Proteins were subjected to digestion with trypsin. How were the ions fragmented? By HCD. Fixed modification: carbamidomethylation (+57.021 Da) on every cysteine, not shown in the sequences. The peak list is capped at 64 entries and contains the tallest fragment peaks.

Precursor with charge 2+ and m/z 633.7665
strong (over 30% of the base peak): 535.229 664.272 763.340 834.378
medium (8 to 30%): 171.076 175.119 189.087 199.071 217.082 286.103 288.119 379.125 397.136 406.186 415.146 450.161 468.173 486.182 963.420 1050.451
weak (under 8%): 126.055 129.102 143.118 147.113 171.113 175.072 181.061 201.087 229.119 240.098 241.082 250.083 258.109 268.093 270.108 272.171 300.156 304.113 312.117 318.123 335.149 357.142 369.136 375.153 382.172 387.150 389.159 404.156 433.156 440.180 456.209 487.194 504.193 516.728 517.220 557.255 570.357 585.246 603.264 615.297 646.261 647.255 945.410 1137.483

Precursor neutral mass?
1265.518 Da, obtained as 2 × (m/z − 1.00728).

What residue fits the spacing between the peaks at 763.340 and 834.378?
The interval measures 71.038 and matches alanine (A), residue mass 71.037.

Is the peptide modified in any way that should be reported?
No, none to report.

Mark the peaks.
664.272 = y5 | 763.340 = y6 | 834.378 = y7 | 535.229 = y4 | 1050.451 = y9 | 217.082 = b2 | 199.071 = b2-H2O | 288.119 = internal-SEA | 406.186 = y3 | 486.182 = b5-H2O | 963.420 = y8 | 415.146 = b4-H2O | 286.103 = b3-H2O | 189.087 = a2 | 175.119 = y1 | 335.149 = y2 | 270.108 = internal-SEA-H2O | 646.261 = y5-H2O | 201.087 = internal-EA | 585.246 = b6-H2O | 304.113 = b3 | 945.410 = y8-H2O | 375.153 = internal-SSEA | 504.193 = b5 | 171.113 = internal-AV | 143.118 = internal-AV-CO | 318.123 = y2-NH3 | 1137.483 = y10 | 433.156 = b4 | 517.220 = y4-H2O | 389.159 = y3-NH3 | 382.172 = y6^2+ | 300.156 = internal-EAV | 229.119 = internal-VE | 516.728 = y9-H2O^2+ | 175.072 = internal-SS | 603.264 = b6

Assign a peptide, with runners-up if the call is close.
#1 ESSEAVEEACR | near certain

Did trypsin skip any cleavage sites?
None were missed.

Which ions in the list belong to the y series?
y1, y2, y3, y4, y5, y6, y7, y8, y9 and y10.

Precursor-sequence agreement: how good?
Error in ppm: -0.7 (calculated m/z 633.7670).